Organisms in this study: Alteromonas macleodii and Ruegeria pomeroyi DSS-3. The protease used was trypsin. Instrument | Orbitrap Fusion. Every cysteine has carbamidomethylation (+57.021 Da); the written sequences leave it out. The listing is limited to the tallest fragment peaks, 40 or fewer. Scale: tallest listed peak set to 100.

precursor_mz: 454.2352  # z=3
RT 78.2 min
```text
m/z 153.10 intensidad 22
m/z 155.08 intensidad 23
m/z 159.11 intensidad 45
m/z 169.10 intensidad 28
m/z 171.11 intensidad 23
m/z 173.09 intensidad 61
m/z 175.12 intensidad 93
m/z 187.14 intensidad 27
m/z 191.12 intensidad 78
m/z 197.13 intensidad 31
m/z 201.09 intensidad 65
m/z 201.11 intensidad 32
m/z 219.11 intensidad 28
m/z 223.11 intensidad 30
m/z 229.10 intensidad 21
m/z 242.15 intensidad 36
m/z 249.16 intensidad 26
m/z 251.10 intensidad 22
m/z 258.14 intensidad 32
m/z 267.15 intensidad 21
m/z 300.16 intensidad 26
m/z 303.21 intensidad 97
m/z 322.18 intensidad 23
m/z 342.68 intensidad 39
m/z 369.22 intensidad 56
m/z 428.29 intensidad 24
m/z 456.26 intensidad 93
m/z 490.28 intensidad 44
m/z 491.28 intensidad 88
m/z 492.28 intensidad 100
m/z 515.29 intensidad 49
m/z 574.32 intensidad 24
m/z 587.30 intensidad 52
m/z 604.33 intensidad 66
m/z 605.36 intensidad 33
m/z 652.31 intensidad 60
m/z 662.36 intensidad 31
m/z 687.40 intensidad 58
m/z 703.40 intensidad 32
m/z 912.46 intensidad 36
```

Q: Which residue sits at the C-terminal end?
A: Arginine, written R.

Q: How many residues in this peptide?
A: 11 residues.

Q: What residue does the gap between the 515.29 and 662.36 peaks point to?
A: Measured gap 147.07 versus residue mass 147.07: a match to phenylalanine (F).

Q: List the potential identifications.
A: ATLYSYFPDKR (confidence 0.99)

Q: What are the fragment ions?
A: 155.08 -> b2-H2O, 173.09 -> b2, 175.12 -> y1, 303.21 -> y2, 515.29 -> y4, 662.36 -> y5, 912.46 -> y7

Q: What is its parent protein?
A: Transcriptional regulator, TetR family (SPO3841, Q5LLT0, Ruegeria pomeroyi), residues 47 to 57.

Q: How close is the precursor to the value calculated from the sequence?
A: m/z calculated: 454.2347. Resulting error: +1.1 ppm.

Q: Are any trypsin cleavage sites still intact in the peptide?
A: 1; cleavage was missed after K10.